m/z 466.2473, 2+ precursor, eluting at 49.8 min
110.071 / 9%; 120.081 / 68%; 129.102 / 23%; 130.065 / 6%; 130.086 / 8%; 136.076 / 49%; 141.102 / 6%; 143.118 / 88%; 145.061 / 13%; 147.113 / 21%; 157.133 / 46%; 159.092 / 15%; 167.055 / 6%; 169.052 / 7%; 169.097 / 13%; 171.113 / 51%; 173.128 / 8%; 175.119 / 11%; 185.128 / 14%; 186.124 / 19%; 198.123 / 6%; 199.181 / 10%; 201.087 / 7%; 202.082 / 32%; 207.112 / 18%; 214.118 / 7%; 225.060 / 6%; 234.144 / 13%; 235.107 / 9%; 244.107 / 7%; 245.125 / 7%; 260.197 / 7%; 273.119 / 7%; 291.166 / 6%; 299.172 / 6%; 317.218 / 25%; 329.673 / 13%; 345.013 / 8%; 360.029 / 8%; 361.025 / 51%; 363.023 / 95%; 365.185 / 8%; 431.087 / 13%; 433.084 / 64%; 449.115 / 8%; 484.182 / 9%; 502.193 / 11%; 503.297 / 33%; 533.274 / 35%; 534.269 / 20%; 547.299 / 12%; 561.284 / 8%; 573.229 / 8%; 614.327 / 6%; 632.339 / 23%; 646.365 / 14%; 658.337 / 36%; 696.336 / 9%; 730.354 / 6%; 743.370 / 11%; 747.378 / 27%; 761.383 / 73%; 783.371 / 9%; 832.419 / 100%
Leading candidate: VAEEWGIK
Match confidence: 0.99
Formula: C43H66N10O13
Error: -1.1 ppm
Intensity explained: 36%
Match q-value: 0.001
Residues whose order the peaks leave open: none
Ions assigned:
y1-18	129.102
y1-17	130.086
a2	143.118
y1	147.113
Imm-W	159.092
b2	171.113
y2	260.197
y3	317.218
int(EEWG)	502.193
y4	503.297
y5-18	614.327
y5	632.339
y6-18	743.370
y6	761.383
y7	832.419
Looks chimeric with: SGGAPPWMK [z=2] - b2 145.061, b3 202.082, b4 273.119, y4 561.284, y5 658.337

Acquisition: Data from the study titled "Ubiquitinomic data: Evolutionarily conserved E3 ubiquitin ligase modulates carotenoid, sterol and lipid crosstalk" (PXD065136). Sample source (organism): Phaffia rhodozyma. Experimental condition: strain: CBS 6938; genotype: wild type; material: cells; time: 12 h culture; extract: K-ε-GG ubiquitin remnant peptide enrichment. Proteins were subjected to digestion with trypsin. The peptide ions were fragmented by HCD; the mass spectrometer was Q Exactive HF-X.